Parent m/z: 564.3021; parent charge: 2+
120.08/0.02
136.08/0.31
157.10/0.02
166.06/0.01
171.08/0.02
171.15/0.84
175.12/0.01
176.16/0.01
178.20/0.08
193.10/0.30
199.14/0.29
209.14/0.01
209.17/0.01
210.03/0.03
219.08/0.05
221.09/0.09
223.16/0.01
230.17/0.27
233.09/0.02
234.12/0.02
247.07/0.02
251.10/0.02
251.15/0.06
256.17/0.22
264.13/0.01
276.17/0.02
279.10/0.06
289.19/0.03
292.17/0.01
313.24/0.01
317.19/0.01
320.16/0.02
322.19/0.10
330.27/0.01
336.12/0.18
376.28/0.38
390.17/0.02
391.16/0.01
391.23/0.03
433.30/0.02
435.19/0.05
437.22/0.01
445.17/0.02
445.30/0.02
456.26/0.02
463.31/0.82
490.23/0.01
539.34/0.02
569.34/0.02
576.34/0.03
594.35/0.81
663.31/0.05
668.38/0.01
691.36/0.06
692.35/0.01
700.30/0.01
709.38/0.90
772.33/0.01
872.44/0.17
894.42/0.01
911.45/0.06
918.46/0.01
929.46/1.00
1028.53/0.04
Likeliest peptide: VVGYDMSK(+229.16)
Confidence: 99%
Modifications: a TMT 6/10/11-plex tag on K8 | Chemical formula: C47[13C]4H83N10[15N]O15S | Precursor error: +0.1 ppm | Backbone bonds with an ion: 7 of 7 | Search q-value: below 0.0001 | Protein match: Sterol carrier protein 2 (Scp2, P32020) | Protein positions: 275-282 | Measured neutral mass: 1126.590 Da | Stretches of unproven order: none
Ion assignments: y1 = 376.28; y2 = 463.31; y3 = 594.35; y4 = 709.38; y5 = 872.44; y6 = 929.46; y7 = 1028.53; b2 = 199.14; b3 = 256.17; y2-H2O = 445.30; y3-H2O = 576.34; y4-H2O = 691.36; y4-NH3 = 692.35; y6-H2O = 911.45; a2 = 171.15; internal VG = 157.10; internal GY-CO = 193.10; internal MS = 219.08; internal GY = 221.09; internal DM = 247.07; internal YD-CO = 251.10; internal YD = 279.10; internal VGY = 320.16; internal GYD = 336.12; internal VGYD = 435.19; imm(Y) = 136.08; intact tag = 230.17

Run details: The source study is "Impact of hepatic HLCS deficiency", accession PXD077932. Source organism: Mus musculus. Conditions of this sample: run type: fraction series; material: liver; genotype: Hlcs floxed; time: 24 h fasted; tmt mix: eGFP-injected control and iCre-injected Hlcs liver knockout; fraction: 17. Digested with trypsin. Which instrument and fragmentation? Orbitrap Fusion Lumos and HCD.